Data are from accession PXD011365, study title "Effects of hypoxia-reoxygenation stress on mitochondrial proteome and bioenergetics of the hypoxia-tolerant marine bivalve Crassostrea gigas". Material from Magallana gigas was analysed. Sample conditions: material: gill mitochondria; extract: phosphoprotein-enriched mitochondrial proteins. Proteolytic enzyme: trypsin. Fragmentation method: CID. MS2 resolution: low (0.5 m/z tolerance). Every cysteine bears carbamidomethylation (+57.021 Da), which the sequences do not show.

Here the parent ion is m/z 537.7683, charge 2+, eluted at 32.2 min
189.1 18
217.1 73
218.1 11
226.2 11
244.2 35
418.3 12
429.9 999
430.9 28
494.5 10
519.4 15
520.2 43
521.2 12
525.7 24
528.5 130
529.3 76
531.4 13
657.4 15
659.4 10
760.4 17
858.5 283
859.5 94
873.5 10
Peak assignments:
418.3: y4
858.5: y8
429.9: y8²⁺
217.1: b2
657.4: b6
189.1: a2
528.5: prec-H2O²⁺
859.5: y8 M+1
Candidate peptides:
- SEPETLAEAK, probability 99%
Modified residues: none; Mass error: -1.9 ppm; Matched intensity: 84%; Cleavages seen: 2 of 9; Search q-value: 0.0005